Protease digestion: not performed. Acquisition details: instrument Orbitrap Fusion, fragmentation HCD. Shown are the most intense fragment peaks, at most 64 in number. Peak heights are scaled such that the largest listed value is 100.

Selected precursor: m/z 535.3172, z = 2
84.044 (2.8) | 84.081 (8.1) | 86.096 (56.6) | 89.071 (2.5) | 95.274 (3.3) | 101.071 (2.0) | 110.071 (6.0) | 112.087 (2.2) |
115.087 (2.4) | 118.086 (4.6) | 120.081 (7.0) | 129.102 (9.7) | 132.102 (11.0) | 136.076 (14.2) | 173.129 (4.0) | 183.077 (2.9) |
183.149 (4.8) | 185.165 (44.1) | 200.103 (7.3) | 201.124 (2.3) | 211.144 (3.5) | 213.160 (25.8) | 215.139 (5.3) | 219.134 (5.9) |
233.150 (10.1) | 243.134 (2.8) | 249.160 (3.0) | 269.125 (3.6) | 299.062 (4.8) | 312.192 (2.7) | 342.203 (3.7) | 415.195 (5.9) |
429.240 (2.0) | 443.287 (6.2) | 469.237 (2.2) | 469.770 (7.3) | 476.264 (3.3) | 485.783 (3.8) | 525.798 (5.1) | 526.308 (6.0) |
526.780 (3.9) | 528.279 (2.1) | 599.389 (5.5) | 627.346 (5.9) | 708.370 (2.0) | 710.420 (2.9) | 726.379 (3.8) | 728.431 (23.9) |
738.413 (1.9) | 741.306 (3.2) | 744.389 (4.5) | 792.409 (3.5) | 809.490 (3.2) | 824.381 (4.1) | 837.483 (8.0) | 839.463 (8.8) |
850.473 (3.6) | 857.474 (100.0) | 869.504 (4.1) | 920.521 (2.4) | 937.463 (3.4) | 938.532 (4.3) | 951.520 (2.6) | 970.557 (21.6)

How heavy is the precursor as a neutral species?
1068.620 Da, from (m/z − 1.00728) × 2.

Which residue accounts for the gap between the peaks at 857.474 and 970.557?
Peak-to-peak difference 113.083; matches leucine or isoleucine (L/I), residue mass 113.084.

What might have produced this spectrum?
VLEERPLTL, probability 0.99

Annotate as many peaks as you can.
857.47: y7, 86.10: imm. L/I, 185.17: a2, 213.16: b2, 728.43: y6, 970.56: y8, 132.10: y1, 233.15: y2, 839.46: y7-H2O, 837.48: b7, 469.77: b8^2, 443.29: y4, 526.31: parent-H2O^2, 415.20: int EER, 627.35: b5, 599.39: y5, 215.14: y2-H2O, 183.15: int PL-CO, 938.53: b8, 485.78: y8^2, 342.20: b3, 211.14: int PL, 809.49: a7, 710.42: y6-H2O, 243.13: int LE, 84.04: imm. E-H2O, 312.19: int PLT, 920.52: b8-H2O, 112.09: imm. R-NH3, 528.28: int LEER, 429.24: y7^2

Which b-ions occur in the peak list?
b2, b3, b5, b7 and b8.

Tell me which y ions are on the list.
y1, y2, y4, y5, y6, y7 and y8.

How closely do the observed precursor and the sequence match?
Referenced to the computed m/z of 535.3162, the error is +1.8 ppm.

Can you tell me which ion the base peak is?
The identity of the m/z 857.474 peak is y7: the last 7 residues (EERPLTL), charge 1+.